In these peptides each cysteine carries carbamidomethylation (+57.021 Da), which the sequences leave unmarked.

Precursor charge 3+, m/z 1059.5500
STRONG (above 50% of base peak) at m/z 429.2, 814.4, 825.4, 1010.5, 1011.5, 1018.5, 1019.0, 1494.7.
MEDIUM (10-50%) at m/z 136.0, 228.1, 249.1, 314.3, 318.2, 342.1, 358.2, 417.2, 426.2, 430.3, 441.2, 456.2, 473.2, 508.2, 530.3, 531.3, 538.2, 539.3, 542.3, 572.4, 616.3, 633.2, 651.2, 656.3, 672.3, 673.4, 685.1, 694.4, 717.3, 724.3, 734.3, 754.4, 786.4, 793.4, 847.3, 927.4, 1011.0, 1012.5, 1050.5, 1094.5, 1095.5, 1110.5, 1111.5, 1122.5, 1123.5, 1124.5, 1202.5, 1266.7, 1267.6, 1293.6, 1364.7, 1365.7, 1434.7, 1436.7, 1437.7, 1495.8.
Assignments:
318.2	y(3)
417.2	y(4)
530.3	y(5)
754.4	y(7)
825.4	y(8)
1011.5	y(10)
1110.5	y(11)
1266.7	y(13)
1494.7	y(16)
1018.5	y(21)²⁺
717.3	y(22)³⁺
651.2	b(6)
814.4	b(7)
927.4	b(8)
633.2	b(6)-H2O
1123.5	b(10)-H2O
249.1	a(2)
136.0	immonium Y
1012.5	y(10) iso1
1111.5	y(11) iso1
1124.5	b(10)-H2O iso1
1267.6	y(13) iso1
1495.8	y(16) iso1
Leading candidate: IYSGDDYLTLPLM[Oxidation]AIGGNGVVSVASHLVGNK
Conf.: probable, 90%
Theoretical neutral mass: 3175.6224 Da
Precursor mass error: +1.8 ppm
Backbone bonds with an ion: 14 of 30
Taxon: Trichodesmium erythraeum

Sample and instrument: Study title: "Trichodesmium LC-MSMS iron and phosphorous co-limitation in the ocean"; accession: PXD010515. Sample source (organism): Trichodesmium erythraeum IMS101. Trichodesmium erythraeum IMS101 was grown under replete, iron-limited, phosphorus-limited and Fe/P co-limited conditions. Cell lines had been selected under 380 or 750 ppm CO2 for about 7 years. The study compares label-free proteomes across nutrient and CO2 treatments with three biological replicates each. Experimental condition: strain: IMS101. Protease used: trypsin. The measurements were made on Orbitrap Fusion. Expect fragment mass errors of up to 0.5 m/z.